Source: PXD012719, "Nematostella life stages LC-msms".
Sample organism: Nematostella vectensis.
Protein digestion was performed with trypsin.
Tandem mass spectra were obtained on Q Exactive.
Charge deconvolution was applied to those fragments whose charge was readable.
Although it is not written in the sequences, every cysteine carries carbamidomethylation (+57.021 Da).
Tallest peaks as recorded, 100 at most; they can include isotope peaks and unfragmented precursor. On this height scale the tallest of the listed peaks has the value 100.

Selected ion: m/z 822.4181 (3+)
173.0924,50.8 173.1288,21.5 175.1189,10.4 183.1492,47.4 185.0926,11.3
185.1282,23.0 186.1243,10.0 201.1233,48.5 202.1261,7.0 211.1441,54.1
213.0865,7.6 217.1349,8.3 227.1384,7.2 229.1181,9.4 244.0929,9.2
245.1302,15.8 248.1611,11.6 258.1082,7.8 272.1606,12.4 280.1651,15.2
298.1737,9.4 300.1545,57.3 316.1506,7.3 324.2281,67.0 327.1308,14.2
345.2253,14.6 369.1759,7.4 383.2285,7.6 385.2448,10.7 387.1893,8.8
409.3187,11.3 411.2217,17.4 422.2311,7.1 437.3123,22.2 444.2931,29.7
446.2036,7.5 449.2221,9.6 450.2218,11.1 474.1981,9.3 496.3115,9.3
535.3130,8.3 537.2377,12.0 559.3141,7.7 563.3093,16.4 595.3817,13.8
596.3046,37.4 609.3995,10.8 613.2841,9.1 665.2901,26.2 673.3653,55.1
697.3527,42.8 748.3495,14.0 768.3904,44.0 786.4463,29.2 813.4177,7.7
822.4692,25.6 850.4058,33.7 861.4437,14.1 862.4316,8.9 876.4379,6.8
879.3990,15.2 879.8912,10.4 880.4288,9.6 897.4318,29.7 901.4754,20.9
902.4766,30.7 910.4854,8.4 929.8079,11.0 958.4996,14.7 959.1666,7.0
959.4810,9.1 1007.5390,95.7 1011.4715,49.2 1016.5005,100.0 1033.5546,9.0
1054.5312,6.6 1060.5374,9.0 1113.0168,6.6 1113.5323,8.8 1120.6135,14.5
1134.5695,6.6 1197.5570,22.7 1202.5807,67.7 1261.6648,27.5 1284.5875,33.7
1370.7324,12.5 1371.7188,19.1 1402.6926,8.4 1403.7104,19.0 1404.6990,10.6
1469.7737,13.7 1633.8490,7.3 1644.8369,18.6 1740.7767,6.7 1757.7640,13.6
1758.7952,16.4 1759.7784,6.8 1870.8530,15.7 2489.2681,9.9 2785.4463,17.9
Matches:
#1 TAVPLILPDNFSWNEATGQYTK | 0.99
Molecular formula: C113H169N27O35
Error: +2.0 ppm
Bonds covered: 13 of 21
Protein match: Guanylate-binding protein (NEMVEDRAFT_v1g200212, A7RPM0)
Residues: 4-25
Taxon: Nematostella vectensis
Order not shown by the fragments: T1-A2, P4-I6, P8-F11, G18-Q19, T21-K22
Matched peaks:
* 173.0924 = b2
* 248.1611 = y2
* 272.1606 = b3
* 324.2281 = internal-PLI
* 327.1308 = internal-PDN
* 411.2217 = y3
* 437.3123 = internal-PLIL
* 449.2221 = y8++
* 474.1981 = internal-PDNF
* 595.3817 = b6
* 596.3046 = y5
* 697.3527 = y6
* 768.3904 = y7
* 879.3990 = y15++
* 897.4318 = y8
* 1011.4715 = y9
* 1197.5570 = y10
* 1284.5875 = y11
* 1757.7640 = y15
* 1870.8530 = y16